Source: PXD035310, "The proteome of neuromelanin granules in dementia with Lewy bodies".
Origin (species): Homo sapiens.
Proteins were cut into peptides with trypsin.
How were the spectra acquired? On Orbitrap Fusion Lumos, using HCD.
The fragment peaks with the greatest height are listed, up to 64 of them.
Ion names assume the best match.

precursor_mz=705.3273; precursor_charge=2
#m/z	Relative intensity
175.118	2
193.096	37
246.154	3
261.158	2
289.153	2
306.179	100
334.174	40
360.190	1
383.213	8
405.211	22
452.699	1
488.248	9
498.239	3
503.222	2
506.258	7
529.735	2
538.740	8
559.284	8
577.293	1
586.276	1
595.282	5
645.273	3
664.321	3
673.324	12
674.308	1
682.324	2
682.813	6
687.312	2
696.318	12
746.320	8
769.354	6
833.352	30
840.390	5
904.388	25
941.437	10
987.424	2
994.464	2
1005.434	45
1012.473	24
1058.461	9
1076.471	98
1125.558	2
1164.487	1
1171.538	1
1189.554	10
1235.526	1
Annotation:
- y1, 175.118
- y2, 246.154
- y3, 383.213
- y4, 498.239
- y5, 645.273
- y6, 746.320
- y7, 833.352
- y8, 904.388
- y8++, 452.699
- y9, 1005.434
- y9++, 503.222
- y10, 1076.471
- y10++, 538.740
- y11, 1189.554
- y11++, 595.282
- b2, 334.174
- b3, 405.211
- b4, 506.258
- b5, 577.293
- b6, 664.321
- b10, 1164.487
- b11, 1235.526
- y6-CH4SO, 682.324
- y7-CH4SO, 769.354
- y8-CH4SO, 840.390
- y9-CH4SO, 941.437
- y9-H2O, 987.424
- y10-CH4SO, 1012.473
- y10-H2O, 1058.461
- y10-H2O++, 529.735
- y11-CH4SO, 1125.558
- y11-H2O, 1171.538
- y11-H2O++, 586.276
- b4-H2O, 488.248
- b5-H2O, 559.284
- a1, 193.096
- a2, 306.179
- p-CH4SO++, 673.324
- p-H2O++, 696.318
Candidate: [Carbamidomethyl]-YLATASTM[Oxidation]DHAR
ID confidence: likely, 80%
Observed mass: 1408.640 Da